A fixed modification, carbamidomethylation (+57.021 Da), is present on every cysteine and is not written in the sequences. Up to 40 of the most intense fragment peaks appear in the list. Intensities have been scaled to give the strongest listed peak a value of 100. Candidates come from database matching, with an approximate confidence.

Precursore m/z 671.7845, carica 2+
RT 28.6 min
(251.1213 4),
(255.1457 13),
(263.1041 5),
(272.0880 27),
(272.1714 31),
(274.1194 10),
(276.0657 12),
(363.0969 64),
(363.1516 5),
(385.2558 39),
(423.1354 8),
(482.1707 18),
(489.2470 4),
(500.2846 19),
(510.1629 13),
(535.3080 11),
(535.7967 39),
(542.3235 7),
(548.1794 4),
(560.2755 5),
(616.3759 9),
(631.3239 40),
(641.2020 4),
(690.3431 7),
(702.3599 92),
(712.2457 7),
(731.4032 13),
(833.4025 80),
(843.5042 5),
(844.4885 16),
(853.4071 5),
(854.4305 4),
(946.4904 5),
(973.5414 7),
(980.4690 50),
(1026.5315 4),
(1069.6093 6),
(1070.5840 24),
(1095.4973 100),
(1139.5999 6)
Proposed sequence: SCDFMAMDLPR (confidence 99%)
Mods: only the fixed ones | Elemental formula: C55H87N15O18S3 | Calculated mass: 1341.5516 Da | Precursor mass error: +2.1 ppm | Backbone bonds with an ion: 8 of 10 | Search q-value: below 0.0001 | Protein match: Adventurous gliding motility protein AglU (aglU, Q1D806) | Residues: 450-460 | Organism: Myxococcus xanthus | Measured neutral mass: 1341.554 Da | Residues the ladder does not order: S1-C2, P10-R11
Marked peaks:
m/z 255.15: y2-NH3
m/z 263.10: internal-DF
m/z 272.17: y2
m/z 276.07: internal-CD
m/z 363.10: b3
m/z 385.26: y3
m/z 423.14: internal-CDF
m/z 482.17: a4
m/z 500.28: y4
m/z 510.16: b4
m/z 631.32: y5
m/z 641.20: b5
m/z 702.36: y6
m/z 712.25: b6
m/z 833.40: y7
m/z 980.47: y8
m/z 1095.50: y9

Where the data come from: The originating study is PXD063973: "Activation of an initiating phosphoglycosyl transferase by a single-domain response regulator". Organism(s): Myxococcus xanthus DK 1622. The proteins had been digested by trypsin. Instrument and fragmentation method: Orbitrap Exploris 480, HCD.